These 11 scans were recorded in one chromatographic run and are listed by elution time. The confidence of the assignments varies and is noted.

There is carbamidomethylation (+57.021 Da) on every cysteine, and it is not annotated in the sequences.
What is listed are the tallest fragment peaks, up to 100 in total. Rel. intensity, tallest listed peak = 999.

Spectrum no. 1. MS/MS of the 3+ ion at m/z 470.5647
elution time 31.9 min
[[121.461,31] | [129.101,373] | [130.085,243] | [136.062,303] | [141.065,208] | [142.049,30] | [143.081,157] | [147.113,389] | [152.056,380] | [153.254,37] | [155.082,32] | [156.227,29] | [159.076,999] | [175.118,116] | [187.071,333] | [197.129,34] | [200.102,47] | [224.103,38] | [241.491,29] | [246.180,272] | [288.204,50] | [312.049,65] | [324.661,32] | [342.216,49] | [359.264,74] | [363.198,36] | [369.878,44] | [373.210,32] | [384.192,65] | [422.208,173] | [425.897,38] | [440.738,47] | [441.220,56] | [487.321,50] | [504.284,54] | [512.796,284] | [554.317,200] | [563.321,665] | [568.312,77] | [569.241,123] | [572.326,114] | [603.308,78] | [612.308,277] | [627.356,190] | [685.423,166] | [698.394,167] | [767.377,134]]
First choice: DATNRS(ph)PTQIVK
ID confidence: good, 95%
Calculated monoisotopic mass: 1408.6712 Da
Mass error: +0.8 ppm
Explained intensity: 57%
Source protein: Rho GTPase-activating protein 32 (ARHGAP32, A7KAX9)
Protein positions: 947-958
Assignments: 159.08 -> a2; 563.32 -> y10-H3PO4^2; 147.11 -> y1; 129.10 -> y1-H2O; 187.07 -> b2; 512.80 -> y9-H3PO4^2; 612.31 -> y10^2; 246.18 -> y2; 130.09 -> y1-NH3; 685.42 -> y6; 603.31 -> y10-H2O^2; 359.26 -> y3; 487.32 -> y4

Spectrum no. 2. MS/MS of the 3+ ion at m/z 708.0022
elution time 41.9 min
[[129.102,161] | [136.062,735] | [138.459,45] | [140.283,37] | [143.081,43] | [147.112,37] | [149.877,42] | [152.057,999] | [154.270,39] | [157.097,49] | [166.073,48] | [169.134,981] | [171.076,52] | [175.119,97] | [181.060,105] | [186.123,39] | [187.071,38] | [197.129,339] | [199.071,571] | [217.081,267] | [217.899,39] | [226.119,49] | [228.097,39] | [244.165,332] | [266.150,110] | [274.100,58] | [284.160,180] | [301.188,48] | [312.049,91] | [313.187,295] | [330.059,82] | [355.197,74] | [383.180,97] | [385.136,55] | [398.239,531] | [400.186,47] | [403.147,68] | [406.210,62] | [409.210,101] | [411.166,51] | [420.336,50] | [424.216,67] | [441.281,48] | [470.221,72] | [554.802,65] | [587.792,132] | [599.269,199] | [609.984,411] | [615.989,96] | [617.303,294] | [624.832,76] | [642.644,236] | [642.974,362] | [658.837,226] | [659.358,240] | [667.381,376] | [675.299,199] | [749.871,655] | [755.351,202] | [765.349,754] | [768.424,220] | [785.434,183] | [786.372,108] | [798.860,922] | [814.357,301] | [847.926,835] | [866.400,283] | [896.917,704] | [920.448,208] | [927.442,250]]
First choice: ESLPVSGEESQLTPEKS(ph)PK
ID confidence: firm, 99%
Calculated monoisotopic mass: 2120.9879 Da
Mass error: -1.5 ppm
Explained intensity: 52%
Source protein: A-kinase anchor protein 11 (AKAP11, Q9UKA4)
Protein positions: 969-987
Assignments: 169.13 -> internal-PV-CO; 798.86 -> y14^2; 765.35 -> y6; 896.92 -> y16^2; 749.87 -> y14-H3PO4^2; 199.07 -> b2-H2O; 667.38 -> y6-H3PO4; 197.13 -> internal-PV; 244.17 -> y2; 313.19 -> y3-H3PO4; 866.40 -> y7; 217.08 -> b2; 768.42 -> y7-H3PO4; 755.35 -> y13^2; 599.27 -> internal-PVSGEE; 284.16 -> internal-PVS; 129.10 -> y1-H2O; 266.15 -> internal-PVS-H2O; 409.21 -> b4-H2O; 383.18 -> y6^2; 355.20 -> internal-PEK; 470.22 -> internal-PVSGE; 403.15 -> internal-SGEE; 274.10 -> internal-SGE; 411.17 -> y3; 157.10 -> y3-H3PO4^2; 441.28 -> y4-H3PO4; 187.07 -> internal-GE; 147.11 -> y1

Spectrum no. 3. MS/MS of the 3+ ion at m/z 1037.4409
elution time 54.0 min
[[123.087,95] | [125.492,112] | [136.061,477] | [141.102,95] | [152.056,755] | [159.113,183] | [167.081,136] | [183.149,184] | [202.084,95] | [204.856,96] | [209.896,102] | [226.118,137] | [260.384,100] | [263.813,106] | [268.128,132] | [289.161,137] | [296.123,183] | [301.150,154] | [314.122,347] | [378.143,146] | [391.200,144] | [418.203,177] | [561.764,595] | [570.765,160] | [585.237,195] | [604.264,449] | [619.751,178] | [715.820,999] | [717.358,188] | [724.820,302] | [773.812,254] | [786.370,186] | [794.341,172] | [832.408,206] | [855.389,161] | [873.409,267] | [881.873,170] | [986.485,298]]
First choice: NSVDTATSSSLSTPSEPLS(ph)PTSS(ph)LGEERN
ID confidence: fair, 75%
Other candidates: NSVDTATSSSLSTPSEPLS(ph)PTS(ph)SLGEERN (speculative, 5%)
Assignments (top candidate): 604.26 -> y5; 724.82 -> y13-H3PO4^2; 873.41 -> y8-H3PO4; 773.81 -> y13^2; 585.24 -> y10^2; 717.36 -> y6; 786.37 -> y7-H3PO4; 619.75 -> y11-H3PO4^2; 418.20 -> y3; 301.15 -> b3; 378.14 -> internal-PLS(ph); 289.16 -> y2; 202.08 -> b2

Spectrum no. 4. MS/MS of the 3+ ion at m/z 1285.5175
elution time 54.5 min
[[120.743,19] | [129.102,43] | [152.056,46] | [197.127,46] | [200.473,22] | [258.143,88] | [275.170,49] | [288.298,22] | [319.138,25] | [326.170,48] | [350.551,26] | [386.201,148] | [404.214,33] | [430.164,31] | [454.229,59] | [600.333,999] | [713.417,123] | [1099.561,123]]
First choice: NGFPHPEPDCNPS(ph)EAASEESNS(ph)EIEQEIPVEQK
ID confidence: speculative, 10%
Other candidates: NGFPHPEPDCNPSEAAS(ph)EESNS(ph)EIEQEIPVEQK (speculative, 10%); NGFPHPEPDCNPSEAASEES(ph)NS(ph)EIEQEIPVEQK (speculative, 10%); NGFPHPEPDCNPS(ph)EAASEES(ph)NSEIEQEIPVEQK (speculative, 10%)
Assignments (top candidate): 600.33 -> y5; 386.20 -> y3-H2O; 1099.56 -> y9; 713.42 -> y6; 258.14 -> y2-NH3; 454.23 -> internal-PVEQ; 275.17 -> y2; 326.17 -> internal-PVE; 197.13 -> internal-PV; 129.10 -> y1-H2O; 404.21 -> y3; 319.14 -> b3

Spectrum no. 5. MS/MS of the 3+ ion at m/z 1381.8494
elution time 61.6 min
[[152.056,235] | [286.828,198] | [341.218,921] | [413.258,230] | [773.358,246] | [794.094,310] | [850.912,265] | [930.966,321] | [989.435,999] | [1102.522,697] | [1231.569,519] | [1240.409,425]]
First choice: GEGTHS(ph)EEEGFAMDEEDS(ph)DGELNTWELSEGTNCPPK
ID confidence: speculative, 30%
Other candidates: GEGT(ph)HSEEEGFAMDEEDS(ph)DGELNTWELSEGTNCPPK (speculative, 15%); GEGTHS(ph)EEEGFAMDEEDSDGELNT(ph)WELSEGTNCPPK (speculative, 5%)
Assignments (top candidate): 989.44 -> y9; 341.22 -> y3; 1102.52 -> y10; 1231.57 -> y11; 1240.41 -> b11; 773.36 -> y7

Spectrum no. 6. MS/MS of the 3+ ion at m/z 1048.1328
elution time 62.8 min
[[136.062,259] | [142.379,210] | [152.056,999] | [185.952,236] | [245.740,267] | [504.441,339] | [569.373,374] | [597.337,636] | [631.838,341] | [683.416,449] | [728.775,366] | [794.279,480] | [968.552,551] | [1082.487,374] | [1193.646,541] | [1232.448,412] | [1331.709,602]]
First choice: (pyro)-QPPGTQQSHSS(ph)PGEITSS(ph)PQGLDNPALLR
ID confidence: speculative, 25%
Other candidates: (pyro)-QPPGTQQSHS(ph)SPGEITSS(ph)PQGLDNPALLR (speculative, 5%); (pyro)-QPPGTQQS(ph)HSSPGEITSS(ph)PQGLDNPALLR (speculative, 5%)
Assignments (top candidate): 597.34 -> y11^2; 968.55 -> y9; 1193.65 -> y11; 683.42 -> y6; 569.37 -> y5; 631.84 -> y12-H3PO4^2

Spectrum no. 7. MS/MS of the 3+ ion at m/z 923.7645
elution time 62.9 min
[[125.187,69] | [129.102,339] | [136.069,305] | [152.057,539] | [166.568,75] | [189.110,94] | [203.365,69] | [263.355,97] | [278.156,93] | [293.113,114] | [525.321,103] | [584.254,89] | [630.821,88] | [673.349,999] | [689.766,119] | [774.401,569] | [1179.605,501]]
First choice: KPEDS(ph)PSDDDVLIVYELTPTAEQK
ID confidence: tentative, 50%
Other candidates: KPEDSPS(ph)DDDVLIVYELTPTAEQK (speculative, 10%)
Assignments (top candidate): 673.35 -> y6; 774.40 -> y7; 1179.61 -> y10; 129.10 -> y1-H2O; 689.77 -> b12^2; 293.11 -> internal-YE; 584.25 -> b11-H3PO4^2; 630.82 -> y11-H2O^2

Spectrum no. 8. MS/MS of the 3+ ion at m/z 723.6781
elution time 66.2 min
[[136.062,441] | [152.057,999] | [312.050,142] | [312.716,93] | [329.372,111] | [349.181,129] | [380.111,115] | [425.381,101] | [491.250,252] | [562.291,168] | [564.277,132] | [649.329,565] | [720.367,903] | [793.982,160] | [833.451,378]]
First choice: GS(ph)PQSAAAELSSGLLASAAASSR
ID confidence: tentative, 45%
Other candidates: GSPQSAAAELS(ph)SGLLASAAASSR (speculative, 15%); GSPQSAAAELSS(ph)GLLASAAASSR (speculative, 15%); GSPQS(ph)AAAELSSGLLASAAASSR (speculative, 10%)
Source protein: Forkhead box protein C1 (FOXC1, Q12948)
Protein positions: 319-341
Assignments (top candidate): 720.37 -> y8; 649.33 -> y7; 833.45 -> y9; 491.25 -> y5; 562.29 -> y6; 349.18 -> y3

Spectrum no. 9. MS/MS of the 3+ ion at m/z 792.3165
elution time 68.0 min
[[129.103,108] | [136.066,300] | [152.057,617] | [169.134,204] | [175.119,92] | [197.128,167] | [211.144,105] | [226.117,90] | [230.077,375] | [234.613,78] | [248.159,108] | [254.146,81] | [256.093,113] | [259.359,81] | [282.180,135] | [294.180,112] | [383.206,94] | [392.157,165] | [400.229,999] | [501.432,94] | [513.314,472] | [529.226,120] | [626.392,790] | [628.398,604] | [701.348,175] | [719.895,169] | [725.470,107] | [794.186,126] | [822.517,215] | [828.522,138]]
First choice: DS(ph)ALQDTDDS(ph)DDDPVLIPGAR
ID confidence: tentative, 50%
Other candidates: DS(ph)ALQDT(ph)DDSDDDPVLIPGAR (speculative, 25%); DSALQDT(ph)DDS(ph)DDDPVLIPGAR (speculative, 15%)
Source protein: DDB1- and CUL4-associated factor 6 (DCAF6, Q58WW2)
Protein positions: 648-668
Assignments (top candidate): 400.23 -> y4; 626.39 -> y6; 513.31 -> y5; 822.52 -> y8; 169.13 -> internal-PV-CO; 197.13 -> internal-PV; 256.09 -> b3-H3PO4; 725.47 -> y7; 211.14 -> internal-IP; 383.21 -> y4-NH3; 175.12 -> y1; 226.12 -> internal-PGA

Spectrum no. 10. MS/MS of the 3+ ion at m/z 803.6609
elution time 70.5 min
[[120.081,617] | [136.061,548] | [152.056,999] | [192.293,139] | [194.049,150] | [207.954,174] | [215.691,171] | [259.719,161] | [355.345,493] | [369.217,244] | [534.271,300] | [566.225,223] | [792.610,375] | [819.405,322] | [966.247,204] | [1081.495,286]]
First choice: S(ph)PLAPS(ph)EGAGSDVFDGDLGMGAAK
ID confidence: speculative, 30%
Other candidates: S(ph)PLAPSEGAGS(ph)DVFDGDLGMGAAK (speculative, 20%); SPLAPS(ph)EGAGS(ph)DVFDGDLGMGAAK (speculative, 15%)
Assignments (top candidate): 120.08 -> immonium F; 819.41 -> y9; 534.27 -> y6; 1081.50 -> y11

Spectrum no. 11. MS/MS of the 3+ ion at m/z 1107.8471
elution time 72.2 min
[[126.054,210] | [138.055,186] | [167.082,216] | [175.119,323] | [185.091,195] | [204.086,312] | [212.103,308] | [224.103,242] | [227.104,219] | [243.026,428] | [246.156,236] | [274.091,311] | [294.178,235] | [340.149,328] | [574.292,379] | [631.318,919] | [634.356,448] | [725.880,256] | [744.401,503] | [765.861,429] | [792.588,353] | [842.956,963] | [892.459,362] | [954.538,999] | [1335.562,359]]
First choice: ATSLPS(ph)IPNPFPELCSPPSQS(ph)PILGGPSSAR
ID confidence: speculative, 15%
Other candidates: ATSLPSIPNPFPELCS(ph)PPSQS(ph)PILGGPSSAR (speculative, 10%); ATS(ph)LPSIPNPFPELCSPPSQS(ph)PILGGPSSAR (speculative, 10%); ATSLPS(ph)IPNPFPELCS(ph)PPSQSPILGGPSSAR (speculative, 5%)
Assignments (top candidate): 954.54 -> y10; 631.32 -> y7; 744.40 -> y8; 574.29 -> y6; 175.12 -> y1; 212.10 -> internal-GGP; 246.16 -> y2

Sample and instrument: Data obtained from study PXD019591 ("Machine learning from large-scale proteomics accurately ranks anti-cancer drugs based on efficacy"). Sample organism: Homo sapiens. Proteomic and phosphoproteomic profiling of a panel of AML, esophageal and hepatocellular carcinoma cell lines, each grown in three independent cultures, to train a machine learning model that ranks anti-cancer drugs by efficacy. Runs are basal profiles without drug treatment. The sample: material: cancer cell line. Protein digestion was performed with trypsin. Spectrometer: Q Exactive Plus.